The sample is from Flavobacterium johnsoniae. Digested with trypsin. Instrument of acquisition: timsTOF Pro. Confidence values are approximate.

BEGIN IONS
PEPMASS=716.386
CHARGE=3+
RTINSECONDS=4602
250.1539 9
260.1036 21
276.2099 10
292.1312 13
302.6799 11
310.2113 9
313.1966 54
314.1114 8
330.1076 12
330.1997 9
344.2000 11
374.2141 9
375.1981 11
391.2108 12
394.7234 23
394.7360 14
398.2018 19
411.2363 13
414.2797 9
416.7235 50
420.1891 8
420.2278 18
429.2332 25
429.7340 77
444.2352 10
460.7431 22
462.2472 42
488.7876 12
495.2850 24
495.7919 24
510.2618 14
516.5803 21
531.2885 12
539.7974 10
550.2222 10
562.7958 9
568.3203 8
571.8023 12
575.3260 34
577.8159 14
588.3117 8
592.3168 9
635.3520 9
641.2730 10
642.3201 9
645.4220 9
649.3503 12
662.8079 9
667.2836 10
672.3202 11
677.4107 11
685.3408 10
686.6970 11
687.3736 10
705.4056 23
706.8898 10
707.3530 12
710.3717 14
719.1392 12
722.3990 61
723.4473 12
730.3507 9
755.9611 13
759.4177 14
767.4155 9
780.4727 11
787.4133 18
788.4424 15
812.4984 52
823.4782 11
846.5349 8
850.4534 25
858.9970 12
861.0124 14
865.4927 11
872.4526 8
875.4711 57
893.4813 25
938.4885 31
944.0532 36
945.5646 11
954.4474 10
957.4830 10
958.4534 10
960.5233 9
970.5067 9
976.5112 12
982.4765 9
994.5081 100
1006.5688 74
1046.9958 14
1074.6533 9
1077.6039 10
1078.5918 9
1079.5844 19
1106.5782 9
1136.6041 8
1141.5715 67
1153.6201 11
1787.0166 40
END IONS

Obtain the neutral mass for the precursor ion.
2146.136 Da = 3 × (m/z − 1.00728).

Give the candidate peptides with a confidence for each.
1. RGVPPPTTSLFGSQFLTWR 99%

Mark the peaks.
b(6)(2+) 302.6799 | b(3) 313.1966 | b(7)-H2O(2+) 344.2000 | b(8)-H2O(2+) 394.7234 | y(6)-H2O(2+) 416.7235 | int. FGSQ 420.1891 | y(3)-H2O 444.2352 | y(7)-NH3(2+) 460.7431 | y(3) 462.2472 | b(11)-H2O(2+) 568.3203 | y(4) 575.3260 | b(13)(2+) 649.3503 | a(7) 677.4107 | b(7) 705.4056 | p-H2O(3+) 710.3717 | y(5) 722.3990 | b(8)-H2O 788.4424 | y(6) 850.4534 | b(9)-H2O 875.4711 | b(9) 893.4813 | y(8)-H2O 976.5112 | y(8) 994.5081 | b(10) 1006.5688 | b(11)-NH3 1136.6041 | y(9) 1141.5715 | b(11) 1153.6201

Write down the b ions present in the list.
b3, b6, b7, b9, b10, b11 and b13.

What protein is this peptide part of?
Type 2A encapsulin shell protein SrpI-like domain-containing protein (BKM63_22530, A0A1J7BM09), residues 194 to 212 (not unique: other genes encoding it, 1).

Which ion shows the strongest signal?
The peak at m/z 994.5081 is the ion y(8), which here means the last 8 residues (GSQFLTWR), charge 1+.

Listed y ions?
y3, y4, y5, y6, y8 and y9.